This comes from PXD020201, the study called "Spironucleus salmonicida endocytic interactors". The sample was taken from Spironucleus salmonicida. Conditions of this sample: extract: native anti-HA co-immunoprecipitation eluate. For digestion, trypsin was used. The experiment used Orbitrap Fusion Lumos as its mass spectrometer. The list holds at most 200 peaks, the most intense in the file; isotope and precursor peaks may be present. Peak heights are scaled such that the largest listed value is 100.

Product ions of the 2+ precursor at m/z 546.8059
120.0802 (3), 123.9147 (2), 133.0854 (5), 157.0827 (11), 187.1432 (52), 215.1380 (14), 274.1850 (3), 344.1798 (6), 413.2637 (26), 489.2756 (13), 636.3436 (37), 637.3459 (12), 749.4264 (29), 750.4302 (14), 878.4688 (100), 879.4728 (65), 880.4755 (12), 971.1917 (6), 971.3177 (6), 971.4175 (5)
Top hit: TIELFTNVR
Conf.: secure, 99%
Mods: none | Source protein: Uridine kinase (SS50377_11290, V6LVN2) | Taxon: Spironucleus salmonicida | Precursor neutral mass: 1091.597 Da
Peak identities: 120.08 is imm(F); 187.14 is a2; 215.14 is b2; 274.19 is y2; 344.18 is b3; 489.28 is y4; 636.34 is y5; 637.35 is y5+i; 749.43 is y6; 750.43 is y6+i; 878.47 is y7; 879.47 is y7+i; 880.48 is y7+2i